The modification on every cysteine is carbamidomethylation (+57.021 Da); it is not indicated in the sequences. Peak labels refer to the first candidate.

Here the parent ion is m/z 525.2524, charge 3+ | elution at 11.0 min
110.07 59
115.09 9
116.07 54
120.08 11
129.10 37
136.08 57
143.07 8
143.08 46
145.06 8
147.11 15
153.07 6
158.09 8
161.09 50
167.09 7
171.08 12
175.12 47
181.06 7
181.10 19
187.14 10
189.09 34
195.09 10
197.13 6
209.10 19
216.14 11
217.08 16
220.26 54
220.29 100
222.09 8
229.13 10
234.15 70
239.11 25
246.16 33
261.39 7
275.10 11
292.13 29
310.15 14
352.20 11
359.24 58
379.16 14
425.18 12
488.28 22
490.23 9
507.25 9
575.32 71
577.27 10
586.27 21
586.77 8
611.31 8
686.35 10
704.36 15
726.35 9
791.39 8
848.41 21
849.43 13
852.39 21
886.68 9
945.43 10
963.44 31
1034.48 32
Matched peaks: y(1)+ +R = 175.12, y(2)+ +A = 246.16, y(3)+ +I = 359.24, y(4)+ +E = 488.28, y(5)+ +S = 575.32, y(6)+ +E = 704.36, y(7)+ +S = 791.39, y(8)+ +G = 848.41, y(9)+ +D = 963.44, y(10)+ +A = 1034.48, y(11)++ +H = 586.27, b(2)+ +ST = 189.09, b(6)+ = 611.31, b(7)+ +D = 726.35, y(1)-NH3+ = 158.09, y(2)-NH3+ = 229.13, y(6)-H2O+ = 686.35, y(9)-H2O+ = 945.43, y(11)-H2O++ = 577.27, b(2)-H2O+ = 171.08, b(9)-H2O+ = 852.39, a(2)+ = 161.09, int GS = 145.06, int HA = 209.10, int SE = 217.08, int TH = 239.11, int THA = 310.15, int ITH = 352.20, int THAD = 425.18, imm(H) = 110.07
Candidate peptides: {"STITHADGSESEIAR": "confident, 99%"}
Elemental formula: C63H104N20O27
Calculated mass: 1572.7380 Da
Precursor error: -1.7 ppm
Species: Toxoplasma gondii
Precursor neutral mass: 1572.735 Da
Order taken from the database: S1-T2, I3-T4

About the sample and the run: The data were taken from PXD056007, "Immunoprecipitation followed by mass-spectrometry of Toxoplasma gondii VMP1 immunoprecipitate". The sample was prepared from Toxoplasma gondii RH. Conditions of this sample: strain: RH TIR1; material: tachyzoites grown in human foreskin fibroblasts; genotype: VMP1 auxin-inducible degron, HA-tagged; treatment: no auxin (IAA); time: 48 h post-infection; extract: anti-HA immunoprecipitate. The peptides result from digestion with trypsin. Instrument used: Q Exactive HF. Fragmentation used: HCD.